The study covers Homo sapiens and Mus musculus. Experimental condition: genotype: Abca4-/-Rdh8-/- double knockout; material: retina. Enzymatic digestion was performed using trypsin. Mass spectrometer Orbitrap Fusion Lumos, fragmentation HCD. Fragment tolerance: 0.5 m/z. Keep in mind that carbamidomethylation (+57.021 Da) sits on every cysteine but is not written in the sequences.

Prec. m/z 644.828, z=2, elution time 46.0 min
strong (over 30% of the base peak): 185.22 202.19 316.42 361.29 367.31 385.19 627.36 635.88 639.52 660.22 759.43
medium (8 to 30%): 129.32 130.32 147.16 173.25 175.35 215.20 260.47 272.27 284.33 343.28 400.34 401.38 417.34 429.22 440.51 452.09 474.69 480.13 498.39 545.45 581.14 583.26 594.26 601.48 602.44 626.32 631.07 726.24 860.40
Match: SNNLTVDQLER
Estimated confidence: 99%
Close rivals: none close
Molecular formula: C52H89N17O21 | Bonds covered: 8 of 10 | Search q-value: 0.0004 | Species: Mus musculus | Measured neutral mass: 1287.641 Da | Order not fixed by the main ion series: S1-N2, L9-E10
Peak labels:
175.35,y1
185.22,b2-NH3
202.19,b2
316.42,b3
400.34,y3-NH3
417.34,y3
429.22,b4
545.45,y4
601.48,y10++ or a6
635.88,p-H2O++
660.22,y5
759.43,y6
860.40,y7